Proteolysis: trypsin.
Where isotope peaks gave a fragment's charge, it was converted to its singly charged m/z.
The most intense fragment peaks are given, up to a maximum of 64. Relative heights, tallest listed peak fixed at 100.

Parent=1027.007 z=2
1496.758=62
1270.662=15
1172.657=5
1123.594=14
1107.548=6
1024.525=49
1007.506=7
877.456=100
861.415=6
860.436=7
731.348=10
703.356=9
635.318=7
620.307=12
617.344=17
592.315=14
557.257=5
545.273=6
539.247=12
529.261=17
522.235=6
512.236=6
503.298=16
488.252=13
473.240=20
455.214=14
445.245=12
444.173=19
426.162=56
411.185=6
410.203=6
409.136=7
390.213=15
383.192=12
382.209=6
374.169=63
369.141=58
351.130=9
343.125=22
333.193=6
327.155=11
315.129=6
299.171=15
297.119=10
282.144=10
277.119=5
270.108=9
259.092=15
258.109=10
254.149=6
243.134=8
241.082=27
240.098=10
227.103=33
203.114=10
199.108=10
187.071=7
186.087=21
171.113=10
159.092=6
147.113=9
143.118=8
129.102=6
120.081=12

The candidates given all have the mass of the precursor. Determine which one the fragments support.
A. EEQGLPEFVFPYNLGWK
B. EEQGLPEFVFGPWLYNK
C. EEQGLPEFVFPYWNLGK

The peptide is EEQGLPEFVFPYNLGWK (A). Matched b and y ion counts: 13 for A, 9 for B and 10 for C.

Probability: 99%
Assigned peaks: {"Imm-F": 120.081, "y1-H2O": 129.102, "int GL-CO": 143.118, "y1": 147.113, "Imm-W": 159.092, "int GL": 171.113, "int QG": 186.087, "int PE-CO": 199.108, "int PE": 227.103, "int EQ-H2O": 240.098, "b2-H2O": 241.082, "int EQ": 258.109, "b2": 259.092, "int EF": 277.119, "int EQG-H2O": 297.119, "int QGL": 299.171, "int EQG": 315.129, "y2": 333.193, "b3-H2O": 369.141, "int PEF": 374.169, "y3": 390.213, "b4-H2O": 426.162, "b4": 444.173, "int PEFV": 473.240, "int PYNL": 488.252, "y4": 503.298, "int FPYN": 522.235, "a5": 529.261, "b5-H2O": 539.247, "int PYNLG": 545.273, "b5": 557.257, "y5": 617.344, "int PEFVF": 620.307, "int PYNLGW": 731.348, "y7-NH3": 860.436, "y7": 877.456, "y8-NH3": 1007.506, "y8": 1024.525, "y9": 1123.594, "y10": 1270.662, "y12": 1496.758}